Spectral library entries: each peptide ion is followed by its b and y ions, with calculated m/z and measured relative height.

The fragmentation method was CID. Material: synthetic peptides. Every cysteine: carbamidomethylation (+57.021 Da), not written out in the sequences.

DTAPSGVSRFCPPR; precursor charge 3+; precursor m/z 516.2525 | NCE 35
175.119 2 y1
185.116 1 y3(2+)
217.082 4 b2
265.131 1 y4(2+)
272.172 1 y2
288.119 4 b3
369.224 2 y3
385.172 2 b4
416.716 1 y6(2+)
436.217 1 b9(2+)
460.232 3 y7(2+)
472.204 2 b5
509.751 14 b10(2+)
509.766 14 y8(2+)
529.225 1 b6
529.255 1 y4
538.277 3 y9(2+)
581.793 3 y10(2+)
589.767 1 b11(2+)
628.294 1 b7
630.319 100 y11(2+)
638.293 1 b12(2+)
665.838 41 y12(2+)
676.324 1 y5
686.819 1 b13(2+)
715.326 1 b8
716.362 1 y13(2+)
832.425 1 y6
871.427 1 b9
919.457 1 y7
1018.495 1 b10
1018.525 1 y8

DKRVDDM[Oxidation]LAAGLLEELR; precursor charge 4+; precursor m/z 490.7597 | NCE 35
167.104 1 b4(3+)
175.119 3 y1
200.619 1 b3(2+)
205.447 1 b5(3+)
209.126 1 y3(2+)
244.129 1 b2
250.153 1 b4(2+)
273.648 5 y4(2+)
288.203 6 y2
307.666 1 b5(2+)
330.496 31 b8(3+)
354.175 2 b9(3+)
365.180 1 b6(2+)
377.854 1 b10(3+)
386.732 2 y6(2+)
400.230 1 b3
415.243 1 y7(2+)
417.246 20 y3
438.698 1 b7(2+)
450.761 1 y8(2+)
472.250 10 b13(3+)
495.240 1 b8(2+)
499.299 1 b4
530.758 1 b9(2+)
542.822 1 y10(2+)
546.288 63 y4
566.277 3 b10(2+)
572.970 1 y15(3+)
614.326 1 b5
615.668 1 y16(3+)
616.339 1 y11(2+)
651.330 100 b12(2+)
659.372 15 y5
673.853 1 y12(2+)
707.872 33 b13(2+)
729.353 1 b6
731.366 1 y13(2+)
772.393 4 b14(2+)
772.456 4 y6
829.478 1 y7
836.914 2 b15(2+)
876.388 1 b7
893.456 1 b16(2+)
900.515 1 y8
971.552 1 y9
989.472 1 b8
1060.509 1 b9
1084.636 1 y10
1131.546 1 b10
1188.568 1 b11
1346.698 1 y12

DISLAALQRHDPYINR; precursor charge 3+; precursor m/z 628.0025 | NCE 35
229.118 4 b2
283.158 1 y4(2+)
289.162 1 y2
316.150 4 b3
331.685 2 y5(2+)
402.246 1 y3
429.234 1 b4
457.728 2 y7(2+)
484.780 1 b9(2+)
500.271 3 b5
535.778 7 y8(2+)
553.309 8 b10(2+)
565.309 1 y4
571.309 4 b6
599.807 11 y9(2+)
610.823 54 b11(2+)
656.349 13 y10(2+)
659.349 1 b12(2+)
662.362 61 y5
684.393 2 b7
691.868 29 y11(2+)
727.387 46 y12(2+)
740.881 3 b13(2+)
777.389 5 y6
783.929 23 y13(2+)
797.423 1 b14(2+)
812.451 1 b8
827.445 100 y14(2+)
854.444 2 b15(2+)
914.448 2 y7
968.552 3 b9
1070.549 1 y8
1105.611 1 b10
1198.608 1 y9
1220.638 1 b11
1382.729 1 y11
1480.754 1 b13

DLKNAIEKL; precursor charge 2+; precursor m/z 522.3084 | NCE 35
229.118 3 b2
236.132 1 b4(2+)
260.197 10 y2
287.184 1 y5(2+)
328.192 1 b6(2+)
344.205 1 y6(2+)
357.213 5 b3
389.239 7 y3
392.714 3 b7(2+)
408.253 13 y7(2+)
456.761 51 b8(2+)
464.795 100 y8(2+)
471.256 4 b4
502.324 3 y4
542.293 3 b5
573.361 3 y5
655.377 13 b6
687.404 15 y6
784.420 25 b7
815.499 5 y7
912.515 7 b8
928.583 1 y8

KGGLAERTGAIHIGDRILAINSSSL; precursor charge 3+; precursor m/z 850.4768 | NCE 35
243.145 1 b3
306.166 1 y3
356.229 1 b4
393.198 1 y4
407.233 1 b8(2+)
427.266 1 b5
471.262 3 b10(2+)
507.241 6 y5
527.804 2 b11(2+)
537.319 1 y10(2+)
556.309 1 b6
596.333 12 b12(2+)
620.325 5 y6
623.344 1 y12(2+)
652.875 12 b13(2+)
679.886 1 y13(2+)
691.362 4 y7
712.410 1 b7
738.900 20 b15(2+)
804.446 2 y8
813.458 3 b8
816.950 3 b16(2+)
840.476 1 y16(2+)
870.479 1 b9
873.492 10 b17(2+)
917.530 2 y9
919.510 1 y18(2+)
930.034 52 b18(2+)
941.516 2 b10
965.553 38 b19(2+)
997.561 3 y19(2+)
1022.095 100 b20(2+)
1054.600 5 b11
1062.082 1 y20(2+)
1073.631 7 y10
1079.116 33 b21(2+)
1097.601 5 y21(2+)
1122.632 9 b22(2+)
1166.148 11 b23(2+)
1182.653 3 y23(2+)
1188.658 1 y11
1191.659 2 b12
1209.664 4 b24(2+)
1211.164 12 y24(2+)
1245.680 9 y12
1304.743 1 b13
1358.764 4 y13
1361.765 1 b14
1476.792 2 b15
1495.823 1 y14
1608.907 1 y15
1679.944 1 y16
1736.965 1 y17

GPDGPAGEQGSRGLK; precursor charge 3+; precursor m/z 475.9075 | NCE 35
147.113 1 y1
155.081 6 b2
159.113 1 y3(2+)
260.197 1 y2
270.108 12 b3
309.190 2 y6(2+)
317.218 1 y3
327.130 9 b4
373.219 4 y7(2+)
437.741 1 y8(2+)
466.251 10 y9(2+)
495.220 1 b6
501.770 4 y10(2+)
550.296 48 y11(2+)
552.241 1 b7
555.252 1 b12(2+)
560.352 1 y5
578.807 45 y12(2+)
617.373 1 y6
636.321 100 y13(2+)
640.305 2 b14(2+)
681.284 1 b8
684.847 1 y14(2+)
745.432 1 y7
809.342 1 b9
866.364 1 b10
931.496 1 y9
953.396 1 b11
1002.533 1 y10

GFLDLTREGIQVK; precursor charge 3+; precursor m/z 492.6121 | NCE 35
147.113 1 y1
205.097 15 b2
244.166 1 y4(2+)
246.181 1 y2
318.181 8 b3
337.198 1 y6(2+)
374.240 1 y3
402.224 13 b7(2+)
415.248 4 y7(2+)
433.208 3 b4
465.772 12 y8(2+)
466.745 8 b8(2+)
522.314 10 y9(2+)
544.345 5 y5
546.292 4 b5
551.798 1 b10(2+)
579.828 77 y10(2+)
615.828 2 b11(2+)
636.370 100 y11(2+)
647.340 1 b6
665.362 2 b12(2+)
673.388 10 y6
709.904 1 y12(2+)
803.441 1 b7
932.484 1 b8
989.505 1 b9
1102.589 1 b10
1230.648 1 b11

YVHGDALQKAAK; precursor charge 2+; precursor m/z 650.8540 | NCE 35
218.150 1 y2
263.139 1 b2
289.187 3 y3
322.145 1 b6(2+)
365.235 1 y7(2+)
378.687 1 b7(2+)
400.198 13 b3
417.282 2 y4
442.717 1 b8(2+)
451.259 1 y9(2+)
457.219 1 b4
506.764 1 b9(2+)
519.788 100 y10(2+)
542.283 5 b10(2+)
545.341 3 y5
569.322 6 y11(2+)
572.246 7 b5
577.801 10 b11(2+)
643.283 3 b6
658.425 2 y6
729.462 10 y7
756.367 4 b7
844.489 6 y8
884.426 7 b8
901.510 31 y9
1012.521 4 b9
1038.569 7 y10
1083.558 2 b10
1137.637 1 y11
1154.595 6 b11

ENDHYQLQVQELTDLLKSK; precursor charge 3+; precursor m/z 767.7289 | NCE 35
234.145 12 y2
238.166 1 y4(2+)
244.093 1 b2
294.708 3 y5(2+)
330.125 4 b5(2+)
352.221 1 y6(2+)
359.120 2 b3
362.240 20 y3
394.154 3 b6(2+)
402.745 5 y7(2+)
459.287 15 y8(2+)
475.324 19 y4
496.179 7 b4
514.725 27 b8(2+)
523.808 8 y9(2+)
564.259 18 b9(2+)
587.838 15 y10(2+)
588.408 62 y5
628.289 15 b10(2+)
637.372 24 y11(2+)
659.242 15 b5
692.810 29 b11(2+)
701.401 22 y12(2+)
703.435 51 y6
749.352 45 b12(2+)
757.943 36 y13(2+)
787.301 18 b6
799.876 5 b13(2+)
804.483 100 y7
821.972 28 y14(2+)
857.389 15 b14(2+)
900.385 35 b7
903.504 54 y15(2+)
913.931 8 b15(2+)
917.567 73 y8
972.033 28 y16(2+)
1028.443 55 b8
1029.547 39 y17(2+)
1034.521 6 b17(2+)
1046.609 75 y9
1127.512 31 b9
1174.668 46 y10
1255.570 9 b10
1273.736 23 y11
1384.613 4 b11
1401.795 2 y12
1497.697 2 b12
1514.879 1 y13
1713.771 1 b14
1826.856 1 b15
1939.940 1 b16

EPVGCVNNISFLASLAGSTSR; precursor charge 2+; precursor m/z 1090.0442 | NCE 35
326.171 1 b3
363.199 4 y3
383.193 1 b4
450.231 4 y4
507.252 25 y5
543.223 4 b5
555.301 3 y11(2+)
578.289 29 y6
642.292 12 b6
655.359 2 y13(2+)
691.373 21 y7
712.381 5 y14(2+)
756.334 6 b7
769.402 4 y15(2+)
778.405 51 y8
818.936 2 y16(2+)
849.442 51 y9
870.377 4 b8
898.952 4 y17(2+)
927.462 8 y18(2+)
962.527 37 y10
976.997 13 y19(2+)
983.461 14 b9
1025.523 33 y20(2+)
1070.494 10 b10
1109.595 27 y11
1196.627 100 y12
1217.562 5 b11
1309.711 19 y13
1330.646 6 b12
1401.683 4 b13
1423.754 20 y14
1488.715 6 b14
1537.797 49 y15
1601.799 4 b15
1636.865 12 y16
1672.836 4 b16
1729.858 2 b17
1796.896 2 y17
1816.890 3 b18
1853.917 6 y18
1917.938 2 b19
1952.986 1 y19

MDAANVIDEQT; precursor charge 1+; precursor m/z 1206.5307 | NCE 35
377.167 1 y3
389.149 1 b4
492.194 1 y4
503.192 1 b5
602.260 17 b6
605.278 7 y5
704.346 4 y6
715.344 29 b7
818.389 7 y7
830.371 25 b8
889.426 3 y8
959.414 48 b9
960.463 7 y9
1075.490 1 y10
1087.472 100 b10

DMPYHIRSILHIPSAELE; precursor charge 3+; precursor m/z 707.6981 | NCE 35
247.075 2 b2
261.145 8 y2
344.127 1 b3
379.171 1 b6(2+)
390.187 1 y3
448.230 1 y8(2+)
457.221 1 b7(2+)
461.224 1 y4
500.737 2 b8(2+)
507.191 1 b4
548.256 2 y5
557.279 3 b9(2+)
561.314 6 y10(2+)
604.830 2 y11(2+)
613.821 3 b10(2+)
644.250 11 b5
645.309 12 y6
682.351 8 b11(2+)
682.880 7 y12(2+)
738.893 26 b12(2+)
739.422 26 y13(2+)
757.334 2 b6
758.393 3 y7
787.419 4 b13(2+)
807.952 18 y14(2+)
830.935 4 b14(2+)
866.454 9 b15(2+)
889.483 3 y15(2+)
895.452 4 y8
913.435 5 b7
930.975 100 b16(2+)
938.010 45 y16(2+)
987.517 76 b17(2+)
1000.467 1 b8
1003.530 1 y17(2+)
1008.536 1 y9
1113.551 1 b9
1121.620 1 y10
1208.652 1 y11
1226.635 1 b10
1363.694 1 b11
1364.753 1 y12
1476.778 2 b12
1477.837 1 y13

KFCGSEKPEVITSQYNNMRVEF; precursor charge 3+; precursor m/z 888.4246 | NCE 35
276.171 3 b2
295.129 2 y2
341.173 1 y5(2+)
355.152 1 b6(2+)
394.197 5 y3
398.195 2 y6(2+)
419.200 2 b7(2+)
436.201 8 b3
455.216 2 y7(2+)
493.223 4 b4
532.247 12 b9(2+)
550.298 45 y4
580.255 8 b5
581.782 21 b10(2+)
600.777 3 y9(2+)
638.324 54 b11(2+)
644.293 7 y10(2+)
681.339 48 y5
688.848 39 b12(2+)
694.817 4 y11(2+)
709.297 36 b6
732.364 30 b13(2+)
795.382 46 y6
796.393 92 b14(2+)
837.392 50 b7
865.414 5 y14(2+)
877.925 39 b15(2+)
909.425 74 y7
913.941 17 y15(2+)
934.445 1 b8
934.946 40 b16(2+)
977.988 12 y16(2+)
991.967 11 b17(2+)
1042.510 4 y17(2+)
1057.488 47 b18(2+)
1063.488 12 b9
1072.488 100 y8
1114.536 24 y19(2+)
1135.538 69 b19(2+)
1162.556 15 b10
1185.073 30 b20(2+)
1200.547 33 y9
1249.594 27 b21(2+)
1275.640 21 b11
1287.579 50 y10
1376.688 5 b12
1388.626 46 y11
1463.720 4 b13
1501.710 11 y12
1591.778 1 b14
1600.779 3 y13
1729.821 1 y14
1754.842 1 b15
1826.874 2 y15
1954.969 1 y16